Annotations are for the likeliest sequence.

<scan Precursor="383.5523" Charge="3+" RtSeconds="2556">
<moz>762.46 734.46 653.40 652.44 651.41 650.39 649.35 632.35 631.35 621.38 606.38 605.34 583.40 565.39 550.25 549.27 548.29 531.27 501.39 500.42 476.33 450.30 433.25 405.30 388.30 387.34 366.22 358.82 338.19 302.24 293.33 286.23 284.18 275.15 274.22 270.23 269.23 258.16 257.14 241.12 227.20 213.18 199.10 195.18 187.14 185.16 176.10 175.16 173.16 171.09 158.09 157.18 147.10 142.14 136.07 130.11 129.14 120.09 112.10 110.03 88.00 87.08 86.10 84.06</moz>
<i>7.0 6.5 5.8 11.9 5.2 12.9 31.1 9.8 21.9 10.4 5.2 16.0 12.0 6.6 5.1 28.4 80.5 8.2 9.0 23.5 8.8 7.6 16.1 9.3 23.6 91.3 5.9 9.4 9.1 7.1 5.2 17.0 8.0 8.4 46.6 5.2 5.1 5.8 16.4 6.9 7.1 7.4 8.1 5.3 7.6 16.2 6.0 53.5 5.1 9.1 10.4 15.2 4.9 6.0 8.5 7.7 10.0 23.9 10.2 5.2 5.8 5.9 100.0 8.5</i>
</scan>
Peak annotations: y1 +R = 175.16, y2 +V = 274.22, y3 +I = 387.34, y4 +L = 500.42, y6++ +DT = 358.82, b2 +RE = 286.23, b3 +F = 433.25, b4 +D = 548.29, b5 +T = 649.35, b6 +L = 762.46, y1-H2O = 157.18, y5-H2O = 583.40, b2-NH3 = 269.23, b4-NH3 = 531.27, b5-H2O = 631.35, a1 = 129.14, a3 = 405.30, L/I immonium = 86.10, F immonium = 120.09, y3 isotope = 388.30, y4 isotope = 501.39, b4 isotope = 549.27, b5-H2O isotope = 632.35, b5 isotope = 650.39
Proposed peptides:
- REFDTLIVR (99%)
Mods: none
Molecular formula: C51H85N15O15
Precursor mass error: +0.1 ppm
Matched intensity: 68%
Cleavages seen: 7 of 8
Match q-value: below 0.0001
Protein's organism: Toxoplasma gondii

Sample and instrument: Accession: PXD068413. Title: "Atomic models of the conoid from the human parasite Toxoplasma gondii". Sample organism: Toxoplasma gondii. The protease used was trypsin. Acquired on Orbitrap Eclipse. Expect fragment mass errors of up to 0.5 m/z.